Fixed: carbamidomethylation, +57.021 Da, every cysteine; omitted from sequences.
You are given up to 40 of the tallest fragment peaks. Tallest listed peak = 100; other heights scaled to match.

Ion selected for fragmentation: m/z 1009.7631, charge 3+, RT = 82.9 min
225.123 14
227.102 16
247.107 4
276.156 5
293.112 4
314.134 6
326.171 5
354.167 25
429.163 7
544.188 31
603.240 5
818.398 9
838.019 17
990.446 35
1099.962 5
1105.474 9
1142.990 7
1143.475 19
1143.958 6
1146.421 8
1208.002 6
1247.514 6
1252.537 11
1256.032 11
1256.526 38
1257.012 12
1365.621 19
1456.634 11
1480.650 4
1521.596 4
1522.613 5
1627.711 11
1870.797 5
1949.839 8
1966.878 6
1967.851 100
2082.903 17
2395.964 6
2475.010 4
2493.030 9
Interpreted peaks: 276.16 y2 +EK, 818.40 y6, 990.45 y8 +GD, 1105.47 y9 +D, 1252.54 y10 +F, 1365.62 y11 +L, 1480.65 y12 +D, 1627.71 y13 +F, 1870.80 y15 +NE, 1967.85 y16 +P, 2082.90 y17 +D, 1142.99 y19++ +SD, 1256.03 y21++ +PE, 225.12 b2 +(-17.03)-QL, 354.17 b3 +E, 1949.84 y16-H2O, 2395.96 y20-H2O, 2493.03 y21-H2O, 1247.51 y21-NH3++, 326.17 a3, 227.10 int. PE, 293.11 int. EY, 314.13 int. PES, 429.16 int. PESD, 544.19 int. PESDD, 603.24 int. PNEFD
Best hit: (-17.03)-QLEYPESDDPNEFDLFDGDREQEEK
Confidence in the match: very strong
Close rivals: n/a
Chemical formula: C130H183N31O53
Bonds covered: 15 of 24
Taxon: Sordaria macrospora
Order taken from the database: Q1-L2, P5-E6, S7-D8, N11-E12, G18-D19, R20-E23, E24-K25

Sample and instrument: Organism: Sordaria macrospora. Sample conditions: strain: R19027 (wild type); genotype: wild type; genome: PRJNA391581; material: mycelium; time: 7 days; medium: BMM liquid medium; method: trypsin digestion, pH 8. The enzyme used for digestion was trypsin.